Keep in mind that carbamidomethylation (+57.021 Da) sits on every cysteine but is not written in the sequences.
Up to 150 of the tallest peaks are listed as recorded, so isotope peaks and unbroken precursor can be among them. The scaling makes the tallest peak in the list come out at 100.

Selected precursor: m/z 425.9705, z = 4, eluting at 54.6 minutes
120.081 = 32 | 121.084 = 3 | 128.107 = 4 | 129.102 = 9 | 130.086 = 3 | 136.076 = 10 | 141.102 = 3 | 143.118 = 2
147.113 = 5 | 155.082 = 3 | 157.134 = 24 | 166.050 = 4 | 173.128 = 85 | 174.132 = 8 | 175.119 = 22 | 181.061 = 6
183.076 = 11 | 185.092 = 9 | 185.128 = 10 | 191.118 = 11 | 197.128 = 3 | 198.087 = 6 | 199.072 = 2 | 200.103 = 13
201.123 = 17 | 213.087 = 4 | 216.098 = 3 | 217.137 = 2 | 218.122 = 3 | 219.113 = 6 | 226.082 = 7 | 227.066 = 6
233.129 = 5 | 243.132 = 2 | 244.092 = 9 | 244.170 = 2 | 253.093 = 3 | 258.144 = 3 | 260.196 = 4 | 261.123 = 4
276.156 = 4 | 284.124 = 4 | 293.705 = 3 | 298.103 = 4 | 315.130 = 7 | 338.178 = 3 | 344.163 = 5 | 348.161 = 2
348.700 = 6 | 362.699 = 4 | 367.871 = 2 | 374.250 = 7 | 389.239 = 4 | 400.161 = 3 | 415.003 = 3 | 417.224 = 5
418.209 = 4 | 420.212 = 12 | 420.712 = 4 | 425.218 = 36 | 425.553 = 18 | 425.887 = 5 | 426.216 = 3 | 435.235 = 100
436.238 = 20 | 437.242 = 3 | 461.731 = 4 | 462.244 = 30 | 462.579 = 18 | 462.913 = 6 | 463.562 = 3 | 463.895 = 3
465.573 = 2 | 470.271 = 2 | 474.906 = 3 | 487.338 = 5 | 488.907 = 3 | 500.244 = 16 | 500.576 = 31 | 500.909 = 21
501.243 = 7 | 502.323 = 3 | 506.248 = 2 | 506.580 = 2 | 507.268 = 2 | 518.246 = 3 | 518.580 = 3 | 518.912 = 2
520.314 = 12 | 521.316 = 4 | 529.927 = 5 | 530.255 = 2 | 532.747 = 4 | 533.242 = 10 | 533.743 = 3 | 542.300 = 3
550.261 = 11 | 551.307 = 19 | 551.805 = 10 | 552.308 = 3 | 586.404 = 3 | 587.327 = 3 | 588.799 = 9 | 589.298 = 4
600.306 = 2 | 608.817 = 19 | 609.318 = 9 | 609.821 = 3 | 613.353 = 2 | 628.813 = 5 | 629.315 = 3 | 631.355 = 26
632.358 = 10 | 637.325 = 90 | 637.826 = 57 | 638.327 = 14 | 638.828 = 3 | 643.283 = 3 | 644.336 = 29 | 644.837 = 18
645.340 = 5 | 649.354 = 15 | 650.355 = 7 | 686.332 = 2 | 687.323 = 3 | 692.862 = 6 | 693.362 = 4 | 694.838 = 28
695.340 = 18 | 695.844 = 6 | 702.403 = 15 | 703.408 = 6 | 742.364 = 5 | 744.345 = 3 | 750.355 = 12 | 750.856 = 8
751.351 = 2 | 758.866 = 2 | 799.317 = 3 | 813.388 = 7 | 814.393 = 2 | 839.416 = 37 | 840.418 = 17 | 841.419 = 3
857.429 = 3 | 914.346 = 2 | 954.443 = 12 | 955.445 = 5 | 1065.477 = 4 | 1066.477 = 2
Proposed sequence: LAQDPYRLGHDPYR - 99%
Mods: none; Elemental formula: C76H113N23O22; Precursor error: +5.8 ppm; Taxon: Homo sapiens; Observed mass: 1699.853 Da
Matched peaks: {"435.235": "y(3)", "637.325": "y(10)++", "637.826": "y(10)++ 13C", "839.416": "y(7)-H2O", "694.838": "y(11)++", "157.134": "a(2)", "175.119": "y(1)", "436.238": "y(3) 13C", "695.340": "y(11)++ 13C", "840.418": "y(7)-H2O 13C", "638.327": "y(10)++ 13C2", "750.355": "y(12)-NH3++", "420.212": "y(7)-H2O++", "550.261": "y(4)", "136.076": "Imm-Y", "185.128": "b(2)", "588.799": "y(9)++", "750.856": "y(12)-NH3++ 13C", "315.130": "int AQD", "695.844": "y(11)++ 13C2", "417.224": "y(3)-H2O", "628.813": "y(10)-NH3++", "529.927": "y(13)+++", "344.163": "y(5)++", "420.712": "y(7)-H2O++ 13C", "589.298": "y(9)++ 13C", "418.209": "y(3)-NH3", "638.828": "y(10)++ 13C3", "218.122": "y(3)++", "857.429": "y(7)", "687.323": "y(5)", "463.562": "y(11)+++", "587.327": "int PYRLG", "463.895": "y(11)+++ 13C", "841.419": "y(7)-H2O 13C2", "744.345": "y(6)", "629.315": "y(10)-NH3++ 13C", "338.178": "y(2)", "437.242": "y(3) 13C2", "751.351": "y(12)-NH3++ 13C2", "507.268": "y(8)++", "758.866": "y(12)++", "506.248": "y(12)+++", "506.580": "y(12)+++ 13C", "686.332": "y(11)-NH3++"}

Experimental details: Sample origin: Homo sapiens. Experimental condition: strain: HEK293T; material: cells. Protein cleavage by trypsin. Fragmentation was carried out by HCD.